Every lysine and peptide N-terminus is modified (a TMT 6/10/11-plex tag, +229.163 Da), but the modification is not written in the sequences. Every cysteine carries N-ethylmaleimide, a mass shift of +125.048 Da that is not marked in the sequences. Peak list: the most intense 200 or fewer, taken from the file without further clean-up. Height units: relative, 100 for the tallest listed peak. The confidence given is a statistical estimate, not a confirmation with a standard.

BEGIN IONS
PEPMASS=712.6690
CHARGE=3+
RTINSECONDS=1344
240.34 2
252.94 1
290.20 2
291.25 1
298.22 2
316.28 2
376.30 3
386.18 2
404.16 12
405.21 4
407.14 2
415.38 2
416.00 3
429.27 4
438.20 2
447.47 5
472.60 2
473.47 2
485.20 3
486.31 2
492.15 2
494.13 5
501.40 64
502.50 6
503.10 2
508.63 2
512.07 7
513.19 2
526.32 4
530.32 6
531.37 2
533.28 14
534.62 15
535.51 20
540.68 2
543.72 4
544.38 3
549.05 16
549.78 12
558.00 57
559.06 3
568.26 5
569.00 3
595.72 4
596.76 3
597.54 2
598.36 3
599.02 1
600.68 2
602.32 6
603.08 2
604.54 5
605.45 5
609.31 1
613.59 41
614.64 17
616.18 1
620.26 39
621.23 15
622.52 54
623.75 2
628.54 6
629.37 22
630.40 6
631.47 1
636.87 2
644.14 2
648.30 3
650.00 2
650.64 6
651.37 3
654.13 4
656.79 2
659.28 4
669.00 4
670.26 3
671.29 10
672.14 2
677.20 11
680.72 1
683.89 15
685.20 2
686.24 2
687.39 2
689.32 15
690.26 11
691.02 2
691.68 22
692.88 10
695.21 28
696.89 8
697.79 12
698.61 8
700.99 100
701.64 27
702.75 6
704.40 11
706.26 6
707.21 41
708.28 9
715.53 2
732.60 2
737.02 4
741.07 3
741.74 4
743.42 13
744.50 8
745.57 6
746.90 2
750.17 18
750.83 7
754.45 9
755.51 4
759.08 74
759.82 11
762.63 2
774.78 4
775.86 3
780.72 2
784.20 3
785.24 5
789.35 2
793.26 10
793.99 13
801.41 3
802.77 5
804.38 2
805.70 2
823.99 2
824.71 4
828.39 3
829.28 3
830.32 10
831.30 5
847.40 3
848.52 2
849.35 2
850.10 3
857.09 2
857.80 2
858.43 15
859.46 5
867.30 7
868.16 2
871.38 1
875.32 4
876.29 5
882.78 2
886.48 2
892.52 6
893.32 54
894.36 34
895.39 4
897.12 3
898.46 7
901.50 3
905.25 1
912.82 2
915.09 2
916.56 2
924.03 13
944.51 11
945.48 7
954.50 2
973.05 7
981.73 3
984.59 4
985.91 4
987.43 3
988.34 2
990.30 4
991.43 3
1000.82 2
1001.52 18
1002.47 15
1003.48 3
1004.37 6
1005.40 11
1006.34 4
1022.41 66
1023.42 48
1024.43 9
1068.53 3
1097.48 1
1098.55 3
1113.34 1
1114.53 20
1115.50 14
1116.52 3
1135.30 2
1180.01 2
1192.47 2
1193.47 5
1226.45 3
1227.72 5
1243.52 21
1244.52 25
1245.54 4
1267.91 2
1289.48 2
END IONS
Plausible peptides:
1. ANDVNSNGIEWSSENDR 99%
Modified residues: only the fixed ones; Molecular formula: C84[13C]4H135N26[15N]O35; Precursor error: +6.2 ppm; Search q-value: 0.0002; Taxon: Mus musculus
Peak labels:
y(2) 290.20
y(3)-18 386.18
y(3) 404.16
y(3) 13C 405.21
b(8)(2+) 501.40
b(3) 530.32
b(3) 13C 531.37
y(4) 533.28
b(9)(2+) 558.00
y(9)(2+) 568.26
b(10)-18(2+) 613.59
y(5) 620.26
y(5) 13C 621.23
b(10)(2+) 622.52
b(4) 629.37
b(4) 13C 630.40
y(12)(2+) 697.79
y(6) 707.21
y(6) 13C 708.28
b(5) 743.42
b(5) 13C 744.50
y(13)(2+) 754.45
b(12)(2+) 759.08
b(6) 830.32
b(6) 13C 831.30
y(7)-18 875.32
y(7) 893.32
y(7) 13C 894.36
b(15)(2+) 924.03
b(7) 944.51
b(7) 13C 945.48
b(8) 1001.52
y(8)-17 1005.40
y(8)-17 13C 1006.34
y(8) 1022.41
y(8) 13C 1023.42
b(9) 1114.53
b(9) 13C 1115.50
b(10) 1243.52

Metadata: Derived from Mus musculus. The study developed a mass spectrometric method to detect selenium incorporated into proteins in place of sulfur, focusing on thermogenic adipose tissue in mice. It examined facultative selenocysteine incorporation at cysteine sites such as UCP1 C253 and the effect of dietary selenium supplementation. The enzyme used for digestion was trypsin. Instrument: LTQ Orbitrap Velos (fragmentation by CID). Fragment masses are of low resolution, good to about 0.5 m/z.